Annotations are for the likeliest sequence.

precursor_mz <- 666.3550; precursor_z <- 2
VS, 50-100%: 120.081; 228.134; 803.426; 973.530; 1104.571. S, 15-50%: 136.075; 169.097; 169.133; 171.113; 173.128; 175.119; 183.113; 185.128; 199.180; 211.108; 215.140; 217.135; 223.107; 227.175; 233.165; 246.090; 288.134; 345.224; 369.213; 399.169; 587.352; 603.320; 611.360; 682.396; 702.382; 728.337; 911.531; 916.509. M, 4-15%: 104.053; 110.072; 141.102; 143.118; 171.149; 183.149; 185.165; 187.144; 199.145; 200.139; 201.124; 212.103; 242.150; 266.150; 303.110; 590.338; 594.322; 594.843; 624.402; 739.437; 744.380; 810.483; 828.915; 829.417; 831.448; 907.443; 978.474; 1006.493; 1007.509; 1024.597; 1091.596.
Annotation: y1 +R (175.119), y3 +GL (345.224), y5 +LQ[Deamidated] (587.352), y6 +D (702.382), y7 +T (803.426), y8 +I (916.509), y9 +G (973.530), y10 +M (1104.571), b2 +LN (228.134), b2-NH3 (211.108), b4-NH3 (399.169), a2 (200.139), int(NMG) (303.110), immonium M (104.053)
Likeliest peptide: LNMGITDLQ[Deamidated]GLR - very high
Mods: deamidation on Q9
Chemical formula: C56H98N16O19S
Monoisotopic mass: 1330.6915 Da
Precursor error: +3.0 ppm
Explained intensity: 39%
Precursor neutral mass: 1330.695 Da
Stretches of unproven order: L1-N2, L8-Q9, G10-L11

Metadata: The sample was taken from Homo sapiens. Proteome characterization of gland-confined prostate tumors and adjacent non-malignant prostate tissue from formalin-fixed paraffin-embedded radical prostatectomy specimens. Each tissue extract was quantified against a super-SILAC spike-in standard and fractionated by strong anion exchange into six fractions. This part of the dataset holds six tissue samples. Sample details: material: FFPE prostate tissue; extract: whole cell protein extract; method: super-SILAC spike-in, SAX fractionation, Q Exactive. Digested with trypsin. Fragmentation method: HCD.